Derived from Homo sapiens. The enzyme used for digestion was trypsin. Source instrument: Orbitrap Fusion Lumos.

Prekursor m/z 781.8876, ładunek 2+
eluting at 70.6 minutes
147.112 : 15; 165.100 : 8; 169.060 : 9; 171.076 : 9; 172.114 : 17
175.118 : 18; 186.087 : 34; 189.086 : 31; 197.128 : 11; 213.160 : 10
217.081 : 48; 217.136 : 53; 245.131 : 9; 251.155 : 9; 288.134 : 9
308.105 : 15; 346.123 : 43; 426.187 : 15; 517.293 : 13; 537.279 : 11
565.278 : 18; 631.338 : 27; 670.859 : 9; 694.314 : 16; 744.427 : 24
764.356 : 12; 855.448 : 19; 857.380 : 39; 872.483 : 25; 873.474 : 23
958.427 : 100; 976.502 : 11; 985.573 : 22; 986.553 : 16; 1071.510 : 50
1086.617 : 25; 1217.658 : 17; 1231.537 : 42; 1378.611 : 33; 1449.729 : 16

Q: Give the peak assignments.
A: 147.112 -> y1 | 517.293 -> y4 | 631.338 -> y5 | 744.427 -> y6 | 872.483 -> y7 | 985.573 -> y8 | 1086.617 -> y9 | 1217.658 -> y10 | 217.081 -> b2 | 346.123 -> b3 | 855.448 -> y7-NH3 | 189.086 -> a2

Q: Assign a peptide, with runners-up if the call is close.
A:
  SEEMTLQINELQK, probability 0.99

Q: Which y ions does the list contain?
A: y1, y4, y5, y6, y7, y8, y9 and y10.

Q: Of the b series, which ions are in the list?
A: b2 and b3.